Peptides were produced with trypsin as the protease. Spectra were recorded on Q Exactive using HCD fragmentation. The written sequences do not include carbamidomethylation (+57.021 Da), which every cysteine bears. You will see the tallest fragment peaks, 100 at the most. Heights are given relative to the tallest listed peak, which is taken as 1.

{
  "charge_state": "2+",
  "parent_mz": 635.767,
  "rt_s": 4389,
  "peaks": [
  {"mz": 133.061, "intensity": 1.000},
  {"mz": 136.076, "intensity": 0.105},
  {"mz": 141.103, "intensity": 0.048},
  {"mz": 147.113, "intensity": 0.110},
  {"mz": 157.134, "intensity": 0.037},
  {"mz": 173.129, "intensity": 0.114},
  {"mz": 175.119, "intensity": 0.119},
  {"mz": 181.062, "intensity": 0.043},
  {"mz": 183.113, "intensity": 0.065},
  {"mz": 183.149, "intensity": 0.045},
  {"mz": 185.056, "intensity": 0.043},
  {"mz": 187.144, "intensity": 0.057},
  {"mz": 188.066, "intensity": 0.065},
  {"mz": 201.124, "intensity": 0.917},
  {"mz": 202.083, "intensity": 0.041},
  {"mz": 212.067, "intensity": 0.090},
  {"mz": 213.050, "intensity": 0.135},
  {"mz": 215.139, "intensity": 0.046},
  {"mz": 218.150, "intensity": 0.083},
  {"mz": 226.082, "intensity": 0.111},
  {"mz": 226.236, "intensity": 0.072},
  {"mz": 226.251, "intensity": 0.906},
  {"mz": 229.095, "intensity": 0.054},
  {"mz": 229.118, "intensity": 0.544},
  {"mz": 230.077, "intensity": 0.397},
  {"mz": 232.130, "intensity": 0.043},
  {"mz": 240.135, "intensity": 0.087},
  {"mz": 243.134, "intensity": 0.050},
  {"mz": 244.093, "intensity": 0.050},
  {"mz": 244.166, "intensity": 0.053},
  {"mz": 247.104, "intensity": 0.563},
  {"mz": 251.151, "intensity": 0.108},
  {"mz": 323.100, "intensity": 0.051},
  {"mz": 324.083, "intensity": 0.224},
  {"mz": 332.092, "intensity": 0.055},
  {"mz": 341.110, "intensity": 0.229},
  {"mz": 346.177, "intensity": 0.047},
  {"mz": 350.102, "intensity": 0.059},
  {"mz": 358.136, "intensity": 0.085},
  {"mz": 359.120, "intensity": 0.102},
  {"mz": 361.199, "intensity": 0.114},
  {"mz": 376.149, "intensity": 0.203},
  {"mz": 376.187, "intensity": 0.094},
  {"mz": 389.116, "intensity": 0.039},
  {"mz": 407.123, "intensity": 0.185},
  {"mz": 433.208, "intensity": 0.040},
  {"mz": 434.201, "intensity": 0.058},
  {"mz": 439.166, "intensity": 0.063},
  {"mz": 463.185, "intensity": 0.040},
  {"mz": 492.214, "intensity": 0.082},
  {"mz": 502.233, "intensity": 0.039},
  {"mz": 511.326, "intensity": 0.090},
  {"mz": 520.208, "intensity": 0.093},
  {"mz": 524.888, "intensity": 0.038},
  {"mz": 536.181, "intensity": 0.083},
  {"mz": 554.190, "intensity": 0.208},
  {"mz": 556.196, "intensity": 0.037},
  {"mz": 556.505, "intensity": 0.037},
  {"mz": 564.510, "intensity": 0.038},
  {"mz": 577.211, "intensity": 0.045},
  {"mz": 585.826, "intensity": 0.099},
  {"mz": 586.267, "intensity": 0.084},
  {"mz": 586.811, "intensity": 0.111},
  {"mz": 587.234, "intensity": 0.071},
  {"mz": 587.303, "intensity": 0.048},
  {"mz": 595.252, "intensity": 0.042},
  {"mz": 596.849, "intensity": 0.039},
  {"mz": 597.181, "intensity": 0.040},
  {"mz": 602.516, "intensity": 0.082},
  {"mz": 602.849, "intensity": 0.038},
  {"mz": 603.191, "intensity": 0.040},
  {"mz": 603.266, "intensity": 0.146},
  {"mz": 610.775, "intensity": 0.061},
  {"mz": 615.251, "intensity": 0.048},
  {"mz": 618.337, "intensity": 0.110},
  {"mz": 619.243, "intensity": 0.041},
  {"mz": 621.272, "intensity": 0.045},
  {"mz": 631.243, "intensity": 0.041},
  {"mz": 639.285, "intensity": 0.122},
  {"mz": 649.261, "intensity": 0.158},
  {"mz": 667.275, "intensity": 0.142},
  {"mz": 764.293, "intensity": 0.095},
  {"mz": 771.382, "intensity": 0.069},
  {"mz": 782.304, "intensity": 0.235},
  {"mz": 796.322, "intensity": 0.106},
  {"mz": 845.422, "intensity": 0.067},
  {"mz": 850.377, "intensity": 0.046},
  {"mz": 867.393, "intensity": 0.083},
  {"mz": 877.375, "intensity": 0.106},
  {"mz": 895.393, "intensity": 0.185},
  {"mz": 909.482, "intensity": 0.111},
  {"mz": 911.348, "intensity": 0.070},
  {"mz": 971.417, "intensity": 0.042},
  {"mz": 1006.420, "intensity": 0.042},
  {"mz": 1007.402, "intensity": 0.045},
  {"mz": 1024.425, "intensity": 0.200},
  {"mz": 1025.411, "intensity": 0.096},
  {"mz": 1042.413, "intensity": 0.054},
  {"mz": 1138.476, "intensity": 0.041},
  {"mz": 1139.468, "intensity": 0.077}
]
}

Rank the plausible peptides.
DLFGSM(ox)DIENN (prob. 99%)

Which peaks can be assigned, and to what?
133.061  y(1)
247.104  y(2)
376.149  y(3)
1042.413  y(9)
229.118  b(2)
376.187  b(3)
433.208  b(4)
667.275  b(6)
782.304  b(7)
895.393  b(8)
1024.425  b(9)
1138.476  b(10)
229.095  y(2)-H2O
230.077  y(2)-NH3
358.136  y(3)-H2O
359.120  y(3)-NH3
587.234  y(5)-NH3
502.233  b(5)-H2O
649.261  b(6)-H2O
764.293  b(7)-H2O
877.375  b(8)-H2O
1006.420  b(9)-H2O
201.124  a(2)
639.285  a(6)
867.393  a(8)
215.139  internal-IE-CO
226.082  internal-EN-H2O
243.134  internal-IE
244.093  internal-EN
332.092  internal-SM(ox)D-H2O
350.102  internal-SM(ox)D
407.123  internal-GSM(ox)D
439.166  internal-FGSM(ox)
463.185  internal-SM(ox)DI

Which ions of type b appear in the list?
b2, b3, b4, b6, b7, b8, b9 and b10.

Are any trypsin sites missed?
None present.

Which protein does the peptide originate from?
RNApolymerase 14 kDa subunit (RPC14, A8MRK9), residues 129 to 139 (other genes whose proteins hold it: 2).

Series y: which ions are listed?
y1, y2, y3 and y9.